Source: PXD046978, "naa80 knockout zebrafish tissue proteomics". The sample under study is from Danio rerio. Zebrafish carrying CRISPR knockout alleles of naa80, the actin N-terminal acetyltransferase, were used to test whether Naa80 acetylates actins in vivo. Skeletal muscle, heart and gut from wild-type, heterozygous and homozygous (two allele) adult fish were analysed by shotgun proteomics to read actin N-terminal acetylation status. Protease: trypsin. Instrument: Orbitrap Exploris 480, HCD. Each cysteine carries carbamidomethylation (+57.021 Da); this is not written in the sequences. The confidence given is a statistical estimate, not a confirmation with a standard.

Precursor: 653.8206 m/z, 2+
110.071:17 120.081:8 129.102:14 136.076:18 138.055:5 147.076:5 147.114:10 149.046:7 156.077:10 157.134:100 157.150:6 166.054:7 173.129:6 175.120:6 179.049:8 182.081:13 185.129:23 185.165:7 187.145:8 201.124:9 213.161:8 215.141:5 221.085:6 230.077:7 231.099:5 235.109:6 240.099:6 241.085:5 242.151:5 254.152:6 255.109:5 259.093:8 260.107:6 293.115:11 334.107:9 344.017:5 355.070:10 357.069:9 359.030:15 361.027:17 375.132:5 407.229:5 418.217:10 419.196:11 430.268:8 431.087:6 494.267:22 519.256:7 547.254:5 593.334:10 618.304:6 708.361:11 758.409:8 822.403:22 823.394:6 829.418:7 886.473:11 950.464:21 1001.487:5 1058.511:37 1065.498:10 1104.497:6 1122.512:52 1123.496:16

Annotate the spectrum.
129.102 -> y1-H2O | 147.114 -> y1 | 157.134 -> a2 | 185.129 -> b2 | 230.077 -> int ND | 242.151 -> b3 | 407.229 -> y3 | 430.268 -> y4-CH4SO | 494.267 -> y4 | 593.334 -> y5 | 618.304 -> y12²⁺ | 708.361 -> y6 | 758.409 -> y7-CH4SO | 822.403 -> y7 | 950.464 -> y9 | 1001.487 -> y10-CH4SO | 1058.511 -> y11-CH4SO | 1065.498 -> y10 | 1104.497 -> y11-H2O | 1122.512 -> y11

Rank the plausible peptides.
* AIGDGANDVSM[Oxidation]IK	high, 99%